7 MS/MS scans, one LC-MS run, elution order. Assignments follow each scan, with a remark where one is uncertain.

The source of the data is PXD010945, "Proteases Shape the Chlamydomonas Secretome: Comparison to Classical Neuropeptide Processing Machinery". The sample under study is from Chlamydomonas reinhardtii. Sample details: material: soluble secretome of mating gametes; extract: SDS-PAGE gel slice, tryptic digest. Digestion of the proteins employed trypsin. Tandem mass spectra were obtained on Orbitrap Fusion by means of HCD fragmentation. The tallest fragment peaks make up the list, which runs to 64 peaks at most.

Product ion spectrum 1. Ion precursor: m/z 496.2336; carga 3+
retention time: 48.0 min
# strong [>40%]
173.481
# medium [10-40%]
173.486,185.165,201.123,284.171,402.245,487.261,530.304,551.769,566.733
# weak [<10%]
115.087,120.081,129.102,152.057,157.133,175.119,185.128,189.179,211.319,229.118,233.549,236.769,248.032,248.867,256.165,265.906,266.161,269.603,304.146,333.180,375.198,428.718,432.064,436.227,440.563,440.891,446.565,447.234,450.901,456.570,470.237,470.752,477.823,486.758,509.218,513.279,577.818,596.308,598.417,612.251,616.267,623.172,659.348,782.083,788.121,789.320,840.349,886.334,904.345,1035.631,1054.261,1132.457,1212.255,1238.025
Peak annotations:
284.171 y2
789.320 y6
904.345 y7
509.218 y8 2+
1132.457 y9
566.733 y9 2+
616.267 y10 2+
256.165 b3
129.102 y1-H2O
266.161 y2-H2O
840.349 y7-CH4SO
886.334 y7-H2O
115.087 a2
Matches:
1. AAIVDIDENM[+15.9949]N[+0.9840]HK, likely
2. AAIVDIDEN[+0.9840]M[+15.9949]NHK, long shot
The site of the modification is ambiguous.

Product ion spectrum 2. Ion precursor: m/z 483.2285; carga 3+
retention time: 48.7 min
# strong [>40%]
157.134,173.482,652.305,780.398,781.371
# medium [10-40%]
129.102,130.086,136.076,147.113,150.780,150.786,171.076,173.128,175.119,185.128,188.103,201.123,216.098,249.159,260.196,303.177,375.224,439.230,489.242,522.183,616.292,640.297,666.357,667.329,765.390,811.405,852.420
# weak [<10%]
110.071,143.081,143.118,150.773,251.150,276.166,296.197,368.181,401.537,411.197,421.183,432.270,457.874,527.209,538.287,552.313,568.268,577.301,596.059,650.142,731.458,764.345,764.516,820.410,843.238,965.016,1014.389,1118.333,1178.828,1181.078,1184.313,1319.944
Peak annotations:
147.113 y1
577.301 y5
811.405 y7
616.292 y11 2+
411.197 y11 3+
216.098 b2
129.102 y1-H2O
130.086 y1-NH3
201.123 y2-NH3
188.103 a2
110.071 imm H
136.076 imm Y
Matches:
1. NTPEGHAYMDIAK picked at isotope +1, likely

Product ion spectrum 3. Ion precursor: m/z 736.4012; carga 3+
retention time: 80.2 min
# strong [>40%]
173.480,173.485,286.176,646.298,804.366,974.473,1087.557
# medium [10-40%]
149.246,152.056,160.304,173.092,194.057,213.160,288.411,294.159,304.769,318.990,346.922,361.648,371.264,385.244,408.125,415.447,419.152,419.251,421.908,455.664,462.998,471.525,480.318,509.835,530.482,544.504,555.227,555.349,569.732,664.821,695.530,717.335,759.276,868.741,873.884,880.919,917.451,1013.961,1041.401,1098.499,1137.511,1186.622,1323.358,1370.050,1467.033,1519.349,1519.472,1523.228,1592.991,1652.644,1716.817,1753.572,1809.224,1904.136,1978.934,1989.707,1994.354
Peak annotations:
804.366 b7
917.451 b8
974.473 b9
1087.557 b10
Matches:
1. NLGRM[+15.9949]SELGLLVQPSYQKR picked at isotope +2, long shot

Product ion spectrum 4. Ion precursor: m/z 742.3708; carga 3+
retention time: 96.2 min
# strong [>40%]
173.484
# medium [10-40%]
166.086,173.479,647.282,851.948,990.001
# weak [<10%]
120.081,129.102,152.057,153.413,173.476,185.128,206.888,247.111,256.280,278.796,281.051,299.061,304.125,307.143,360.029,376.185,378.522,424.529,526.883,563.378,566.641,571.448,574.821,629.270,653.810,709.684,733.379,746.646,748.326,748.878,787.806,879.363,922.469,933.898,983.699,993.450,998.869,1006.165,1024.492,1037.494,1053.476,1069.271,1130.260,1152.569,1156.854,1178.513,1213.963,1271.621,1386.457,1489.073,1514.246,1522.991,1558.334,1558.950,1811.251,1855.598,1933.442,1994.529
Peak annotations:
307.143 y2
647.282 y6
748.326 y7
1178.513 y11
653.810 y12 2+
851.948 y16 2+
990.001 y18 2+
247.111 b2
129.102 y1-H2O
629.270 y6-H2O
120.081 imm F
Matches:
1. VM[+15.9949]FEGILLKPAM[+31.9898]VTPGADC[+57.0215]K, toss-up

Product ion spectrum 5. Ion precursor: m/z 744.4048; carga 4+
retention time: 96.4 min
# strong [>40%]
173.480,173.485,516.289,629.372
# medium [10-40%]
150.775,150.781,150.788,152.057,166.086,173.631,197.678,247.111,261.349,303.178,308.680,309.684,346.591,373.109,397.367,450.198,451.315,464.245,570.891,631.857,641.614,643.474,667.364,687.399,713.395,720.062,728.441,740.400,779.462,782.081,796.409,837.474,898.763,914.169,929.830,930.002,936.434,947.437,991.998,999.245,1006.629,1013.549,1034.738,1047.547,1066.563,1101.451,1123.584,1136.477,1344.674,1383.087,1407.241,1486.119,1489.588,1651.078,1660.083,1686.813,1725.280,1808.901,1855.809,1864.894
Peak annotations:
303.178 y2
516.289 y4
629.372 y5
728.441 y6
1013.549 y10
713.395 b8
687.399 b14 2+
779.462 b16 2+
930.002 b19 2+
782.081 b25 3+
Matches:
1. KAGQISGAVPTLHIIADADTGGGNVLNVQR picked at isotope +2, very likely
Molecular formula: C127H214N40O42
Matched intensity: 22%

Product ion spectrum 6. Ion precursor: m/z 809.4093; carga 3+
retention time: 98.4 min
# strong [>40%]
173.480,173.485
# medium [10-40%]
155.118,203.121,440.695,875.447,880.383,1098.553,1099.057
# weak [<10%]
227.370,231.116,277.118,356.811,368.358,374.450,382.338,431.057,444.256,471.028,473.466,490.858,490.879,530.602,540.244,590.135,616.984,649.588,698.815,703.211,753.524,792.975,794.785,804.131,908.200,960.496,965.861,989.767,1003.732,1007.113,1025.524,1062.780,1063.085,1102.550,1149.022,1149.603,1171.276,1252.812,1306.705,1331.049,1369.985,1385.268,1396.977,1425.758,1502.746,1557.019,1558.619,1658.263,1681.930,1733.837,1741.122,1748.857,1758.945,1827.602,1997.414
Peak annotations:
540.244 y4
880.383 y8
440.695 y8 2+
875.447 y16 2+
960.496 y18 2+
1098.553 y20 2+
231.116 b2
203.121 a2
1099.057 y20 2+ isotope
Matches:
1. VMFEGILLKPAM[+15.9949]VTPGADC[+47.9847]KNK, long shot

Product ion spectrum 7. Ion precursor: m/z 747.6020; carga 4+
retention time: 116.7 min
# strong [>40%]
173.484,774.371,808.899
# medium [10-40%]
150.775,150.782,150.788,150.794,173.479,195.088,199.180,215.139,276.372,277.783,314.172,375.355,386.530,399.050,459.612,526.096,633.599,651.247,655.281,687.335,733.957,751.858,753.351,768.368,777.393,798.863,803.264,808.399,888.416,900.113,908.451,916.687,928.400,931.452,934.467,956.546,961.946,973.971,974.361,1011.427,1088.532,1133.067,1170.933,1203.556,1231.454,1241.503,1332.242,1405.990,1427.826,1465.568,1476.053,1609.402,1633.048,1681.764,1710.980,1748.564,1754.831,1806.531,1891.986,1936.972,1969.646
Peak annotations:
774.371 y6
888.416 y7
1088.532 y9
1203.556 y10
687.335 y12 2+
751.858 y13 2+
808.399 y14 2+
908.451 y16 2+
195.088 b2
655.281 b6
768.368 b7
928.400 b8
314.172 internal-IEA
808.899 y14 2+ isotope
Matches:
1. GHPFSEIC[+57.0215]NESIIEAVDSLNPYMHAR picked at isotope +1, very likely
Molecular formula: C129H196N36O42S2
Matched intensity: 29%